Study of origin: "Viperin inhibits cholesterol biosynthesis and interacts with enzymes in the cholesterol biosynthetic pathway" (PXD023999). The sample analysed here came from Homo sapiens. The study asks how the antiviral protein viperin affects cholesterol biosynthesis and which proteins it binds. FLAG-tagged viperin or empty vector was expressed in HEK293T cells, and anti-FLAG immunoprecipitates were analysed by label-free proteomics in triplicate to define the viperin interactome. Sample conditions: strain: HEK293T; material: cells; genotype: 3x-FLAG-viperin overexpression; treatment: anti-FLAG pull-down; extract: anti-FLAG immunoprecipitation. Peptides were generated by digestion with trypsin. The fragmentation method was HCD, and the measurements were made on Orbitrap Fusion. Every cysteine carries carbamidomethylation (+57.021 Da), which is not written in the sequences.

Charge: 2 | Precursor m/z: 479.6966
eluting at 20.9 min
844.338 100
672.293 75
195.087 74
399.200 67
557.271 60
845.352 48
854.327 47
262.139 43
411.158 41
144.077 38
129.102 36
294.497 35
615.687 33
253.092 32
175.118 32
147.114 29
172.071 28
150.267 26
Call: NGDDGTHDK [0.99]
Precursor mass error: -0.2 ppm
Backbone bonds with an ion: 7 of 8
Protein's organism: Homo sapiens
Observed mass: 957.379 Da
Residues the ladder does not order: G5-T6
Fragment matches: 129.102 y1-H2O; 144.077 a2; 147.114 y1; 172.071 b2; 253.092 int HD; 262.139 y2; 399.200 y3; 411.158 int DGTH; 557.271 y5; 672.293 y6; 844.338 y8